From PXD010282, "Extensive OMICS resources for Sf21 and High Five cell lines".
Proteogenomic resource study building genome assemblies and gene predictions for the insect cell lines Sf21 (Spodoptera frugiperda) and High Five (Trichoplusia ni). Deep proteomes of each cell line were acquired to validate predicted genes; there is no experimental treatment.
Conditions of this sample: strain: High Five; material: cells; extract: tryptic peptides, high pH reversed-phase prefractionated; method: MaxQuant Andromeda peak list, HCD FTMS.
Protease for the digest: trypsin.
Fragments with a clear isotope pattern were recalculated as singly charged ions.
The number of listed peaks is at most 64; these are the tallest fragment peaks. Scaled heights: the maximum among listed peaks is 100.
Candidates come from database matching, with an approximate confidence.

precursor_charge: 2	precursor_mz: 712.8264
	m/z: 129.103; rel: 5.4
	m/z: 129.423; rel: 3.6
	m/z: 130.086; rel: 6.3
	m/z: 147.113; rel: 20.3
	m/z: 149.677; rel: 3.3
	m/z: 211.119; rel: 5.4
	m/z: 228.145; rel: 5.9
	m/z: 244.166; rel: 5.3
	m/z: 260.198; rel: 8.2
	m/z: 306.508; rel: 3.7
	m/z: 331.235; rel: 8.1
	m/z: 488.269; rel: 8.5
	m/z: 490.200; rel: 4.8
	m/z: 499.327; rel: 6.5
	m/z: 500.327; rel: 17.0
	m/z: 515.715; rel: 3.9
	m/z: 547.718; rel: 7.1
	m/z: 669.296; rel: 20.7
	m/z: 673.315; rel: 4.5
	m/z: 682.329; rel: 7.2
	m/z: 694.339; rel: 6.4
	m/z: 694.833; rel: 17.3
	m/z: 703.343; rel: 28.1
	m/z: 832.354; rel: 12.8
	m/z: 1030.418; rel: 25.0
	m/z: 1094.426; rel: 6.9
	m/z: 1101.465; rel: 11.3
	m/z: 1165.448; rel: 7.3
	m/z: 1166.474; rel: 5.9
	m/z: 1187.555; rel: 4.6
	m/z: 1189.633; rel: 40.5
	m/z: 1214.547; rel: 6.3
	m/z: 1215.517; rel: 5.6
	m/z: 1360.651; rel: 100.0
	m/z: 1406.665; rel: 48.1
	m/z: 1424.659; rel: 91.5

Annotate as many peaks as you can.
147.113 (y1) | 260.198 (y2) | 331.235 (y3) | 228.145 (b2) | 669.296 (b6) | 832.354 (b7) | 490.200 (b8++) | 1094.426 (b9) | 547.718 (b9++) | 1165.448 (b10) | 129.103 (y1-H2O) | 130.086 (y1-NH3) | 211.119 (b2-NH3) | 1030.418 (b9-CH4SO) | 1101.465 (b10-CH4SO) | 1214.547 (b11-CH4SO)

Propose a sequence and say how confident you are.
* ARPNDDYM[Oxidation]DALK: 0.99

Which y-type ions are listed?
y1, y2 and y3.